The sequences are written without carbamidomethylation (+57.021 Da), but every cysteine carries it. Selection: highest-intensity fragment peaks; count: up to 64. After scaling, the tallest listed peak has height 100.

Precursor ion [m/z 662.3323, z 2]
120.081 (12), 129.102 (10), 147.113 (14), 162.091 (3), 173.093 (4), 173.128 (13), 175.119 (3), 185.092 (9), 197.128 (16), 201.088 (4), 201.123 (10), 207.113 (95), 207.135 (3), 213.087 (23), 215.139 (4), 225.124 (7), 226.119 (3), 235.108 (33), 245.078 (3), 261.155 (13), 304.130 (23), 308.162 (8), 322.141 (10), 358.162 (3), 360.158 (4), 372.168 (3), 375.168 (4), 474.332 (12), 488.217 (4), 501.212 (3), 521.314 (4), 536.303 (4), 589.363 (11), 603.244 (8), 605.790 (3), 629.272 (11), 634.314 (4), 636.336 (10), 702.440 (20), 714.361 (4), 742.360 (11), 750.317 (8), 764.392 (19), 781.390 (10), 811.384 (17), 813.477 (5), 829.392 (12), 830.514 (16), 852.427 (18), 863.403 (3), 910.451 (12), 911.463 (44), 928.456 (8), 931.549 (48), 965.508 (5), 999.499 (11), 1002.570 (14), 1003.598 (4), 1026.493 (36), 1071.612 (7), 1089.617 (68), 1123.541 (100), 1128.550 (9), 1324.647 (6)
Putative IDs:
* LSPDFQDFLNK (99%)
Theoretical neutral mass: 1322.6507 Da; Matched intensity: 33%; Cleavages seen: 9 of 10; Protein: non-specific serine/threonine protein kinase (LOC113505822, A0A7E5WUE4); Location: 442-452; Taxon: Trichoplusia ni; Residues the ladder does not order: F8-L9
Interpreted peaks: 1123.541 [y9] | 911.463 [y7] | 1026.493 [y8] | 764.392 [y6] | 147.113 [y1] | 261.155 [y2] | 173.128 [a2] | 120.081 [imm(F)] | 636.336 [y5] | 129.102 [y1-H2O] | 201.123 [b2] | 603.244 [internal PDFQD] | 488.217 [internal PDFQ] | 360.158 [internal PDF] | 521.314 [y4] | 605.790 [y10^2]

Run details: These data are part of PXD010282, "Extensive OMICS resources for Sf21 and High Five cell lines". Species listed for the study: Spodoptera frugiperda and Trichoplusia ni. The enzyme used for digestion was trypsin. Charge deconvolution was applied to those fragments whose charge was readable.